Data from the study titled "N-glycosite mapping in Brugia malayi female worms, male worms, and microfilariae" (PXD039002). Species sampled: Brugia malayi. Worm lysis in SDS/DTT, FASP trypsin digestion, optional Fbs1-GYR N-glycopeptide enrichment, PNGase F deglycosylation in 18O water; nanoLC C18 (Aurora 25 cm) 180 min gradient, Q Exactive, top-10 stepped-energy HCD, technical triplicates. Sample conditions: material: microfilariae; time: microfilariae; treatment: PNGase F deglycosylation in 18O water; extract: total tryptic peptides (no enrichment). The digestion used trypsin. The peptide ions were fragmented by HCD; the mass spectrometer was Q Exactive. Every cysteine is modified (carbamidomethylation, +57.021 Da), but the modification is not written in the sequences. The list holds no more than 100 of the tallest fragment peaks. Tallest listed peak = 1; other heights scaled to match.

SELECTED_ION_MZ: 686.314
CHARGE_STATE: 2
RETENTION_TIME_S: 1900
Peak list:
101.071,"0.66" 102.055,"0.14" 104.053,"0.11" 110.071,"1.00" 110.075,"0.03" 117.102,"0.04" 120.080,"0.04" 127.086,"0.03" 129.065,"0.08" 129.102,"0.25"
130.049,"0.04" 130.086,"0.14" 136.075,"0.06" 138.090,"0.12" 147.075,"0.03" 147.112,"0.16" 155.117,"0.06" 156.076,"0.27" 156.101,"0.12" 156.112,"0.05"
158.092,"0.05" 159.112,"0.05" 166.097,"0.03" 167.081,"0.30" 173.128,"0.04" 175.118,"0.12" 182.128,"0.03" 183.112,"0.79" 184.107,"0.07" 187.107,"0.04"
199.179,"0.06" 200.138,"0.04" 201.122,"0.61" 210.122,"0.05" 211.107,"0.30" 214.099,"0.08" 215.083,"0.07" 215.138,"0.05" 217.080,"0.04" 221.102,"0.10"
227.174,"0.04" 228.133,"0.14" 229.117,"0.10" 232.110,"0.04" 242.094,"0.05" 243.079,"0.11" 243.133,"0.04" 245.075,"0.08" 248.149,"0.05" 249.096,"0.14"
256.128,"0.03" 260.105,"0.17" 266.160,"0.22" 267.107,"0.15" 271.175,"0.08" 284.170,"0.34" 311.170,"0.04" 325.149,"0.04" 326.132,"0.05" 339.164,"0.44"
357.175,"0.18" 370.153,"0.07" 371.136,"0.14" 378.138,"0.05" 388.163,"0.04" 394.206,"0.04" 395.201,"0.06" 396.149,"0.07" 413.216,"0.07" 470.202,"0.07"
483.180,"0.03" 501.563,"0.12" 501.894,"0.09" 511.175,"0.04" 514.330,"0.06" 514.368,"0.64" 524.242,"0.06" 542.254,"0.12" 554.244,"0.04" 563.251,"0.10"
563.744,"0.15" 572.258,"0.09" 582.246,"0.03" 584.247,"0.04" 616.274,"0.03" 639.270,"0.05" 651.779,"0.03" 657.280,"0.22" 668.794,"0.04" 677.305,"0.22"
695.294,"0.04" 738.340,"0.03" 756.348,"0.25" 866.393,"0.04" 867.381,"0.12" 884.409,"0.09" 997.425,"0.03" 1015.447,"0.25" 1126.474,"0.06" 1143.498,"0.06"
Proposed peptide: EVQMQVDEEHK (very strong, 99%)
Modified residues: none; Matched intensity: 61%; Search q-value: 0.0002; Neutral mass: 1370.613 Da
Assigned peaks:
147.112 → y1
284.170 → y2
413.216 → y3
542.254 → y4
657.280 → y5
756.348 → y6
884.409 → y7
1015.447 → y8
1143.498 → y9
572.258 → y9^2+
229.117 → b2
357.175 → b3
616.274 → b5
129.102 → y1-H2O
130.086 → y1-NH3
266.160 → y2-H2O
395.201 → y3-H2O
524.242 → y4-H2O
639.270 → y5-H2O
738.340 → y6-H2O
866.393 → y7-H2O
867.381 → y7-NH3
1126.474 → y9-NH3
563.251 → y9-H2O^2+
563.744 → y9-NH3^2+
211.107 → b2-H2O
339.164 → b3-H2O
470.202 → b4-H2O
102.055 → a1
201.122 → a2
677.305 → parent-H2O^2+
200.138 → int(VQ-CO)
217.080 → int(DE-CO)
228.133 → int(VQ)
232.110 → int(QM-CO)
245.075 → int(DE)
249.096 → int(EH-H2O)
260.105 → int(QM)
267.107 → int(EH)
378.138 → int(EEH-H2O)
388.163 → int(QMQ)
396.149 → int(EEH)
511.175 → int(DEEH)
101.071 → imm Q
104.053 → imm M
110.071 → imm H